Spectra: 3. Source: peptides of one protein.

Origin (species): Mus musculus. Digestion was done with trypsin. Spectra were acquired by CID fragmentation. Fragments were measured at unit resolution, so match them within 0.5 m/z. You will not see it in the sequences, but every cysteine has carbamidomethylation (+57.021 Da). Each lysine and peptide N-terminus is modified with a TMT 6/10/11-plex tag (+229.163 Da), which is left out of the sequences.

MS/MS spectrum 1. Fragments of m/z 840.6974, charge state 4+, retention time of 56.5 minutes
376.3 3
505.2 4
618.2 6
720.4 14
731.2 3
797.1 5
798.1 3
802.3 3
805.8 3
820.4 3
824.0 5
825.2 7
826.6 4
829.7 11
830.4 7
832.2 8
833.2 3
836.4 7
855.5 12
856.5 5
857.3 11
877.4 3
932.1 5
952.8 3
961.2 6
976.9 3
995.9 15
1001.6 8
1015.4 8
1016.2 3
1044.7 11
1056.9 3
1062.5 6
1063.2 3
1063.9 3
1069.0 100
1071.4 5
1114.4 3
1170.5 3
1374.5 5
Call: SYSTESYGASQTRPVSARPTMAALLEK - firm, 99%
Interpreted peaks:
| m/z | ion |
|---|---|
| 376.3 | y1+ |
| 505.2 | y2+ |
| 618.2 | y3+ |
| 731.2 | y4+ |
| 802.3 | y5+ |
| 857.3 | y14++ |
| 797.1 | b5+ |
| 1001.6 | b17++ |
| 720.4 | b18+++ |
| 829.7 | b21+++ |
| 995.9 | b26+++ |
| 855.5 | y6-H2O+ |
| 798.1 | b5+ M+1 |
| 856.5 | y6-H2O+ M+1 |

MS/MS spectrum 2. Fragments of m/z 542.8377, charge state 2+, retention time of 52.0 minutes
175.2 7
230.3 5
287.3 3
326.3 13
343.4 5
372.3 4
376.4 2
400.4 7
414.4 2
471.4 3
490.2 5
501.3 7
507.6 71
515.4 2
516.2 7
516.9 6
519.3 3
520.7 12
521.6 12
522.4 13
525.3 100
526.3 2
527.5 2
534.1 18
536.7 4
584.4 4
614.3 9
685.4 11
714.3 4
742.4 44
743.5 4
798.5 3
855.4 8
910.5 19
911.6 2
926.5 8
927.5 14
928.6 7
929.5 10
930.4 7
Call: GITLQPAR - firm, 99%
Interpreted peaks:
| m/z | ion |
|---|---|
| 175.2 | y1+ |
| 471.4 | y4+ |
| 584.4 | y5+ |
| 685.4 | y6+ |
| 798.5 | y7+ |
| 287.3 | b1+ |
| 400.4 | b2+ |
| 501.3 | b3+ |
| 614.3 | b4+ |
| 742.4 | b5+ |
| 910.5 | b7+ |
| 326.3 | y3-NH3+ |
| 372.3 | a2+ |
| 534.1 | p-H2O++ |
| 743.5 | b5+ M+1 |
| 911.6 | b7+ M+1 |

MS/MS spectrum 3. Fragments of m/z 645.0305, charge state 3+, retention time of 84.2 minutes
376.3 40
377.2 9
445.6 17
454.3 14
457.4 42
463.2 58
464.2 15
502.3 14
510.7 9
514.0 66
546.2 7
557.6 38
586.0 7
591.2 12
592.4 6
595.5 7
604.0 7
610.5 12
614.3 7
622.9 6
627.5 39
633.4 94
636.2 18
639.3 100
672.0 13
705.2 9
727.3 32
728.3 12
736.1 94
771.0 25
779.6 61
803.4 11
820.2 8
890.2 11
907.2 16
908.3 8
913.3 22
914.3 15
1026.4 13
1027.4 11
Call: ELAALWLSDNQSK - firm, 99%
Interpreted peaks:
| m/z | ion |
|---|---|
| 376.3 | y1+ |
| 463.2 | y2+ |
| 591.2 | y3+ |
| 705.2 | y4+ |
| 820.2 | y5+ |
| 907.2 | y6+ |
| 454.3 | y6++ |
| 510.7 | y7++ |
| 604.0 | y8++ |
| 614.3 | b4+ |
| 727.3 | b5+ |
| 913.3 | b6+ |
| 457.4 | b6++ |
| 1026.4 | b7+ |
| 514.0 | b7++ |
| 557.6 | b8++ |
| 672.0 | b10++ |
| 736.1 | b11++ |
| 779.6 | b12++ |
| 890.2 | y6-NH3+ |
| 377.2 | y1+ M+1 |
| 464.2 | y2+ M+1 |
| 592.4 | y3+ M+1 |
| 728.3 | b5+ M+1 |
| 908.3 | y6+ M+1 |
| 914.3 | b6+ M+1 |

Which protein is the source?
Leucine-rich repeat-containing protein 7 (Lrrc7, Q80TE7).

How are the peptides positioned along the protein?
ELAALWLSDNQSK (392-404), GITLQPAR (491-498), SYSTESYGASQTRPVSARPTMAALLEK (1204-1230).

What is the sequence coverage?
3% coverage, from 48 of 1490 residues.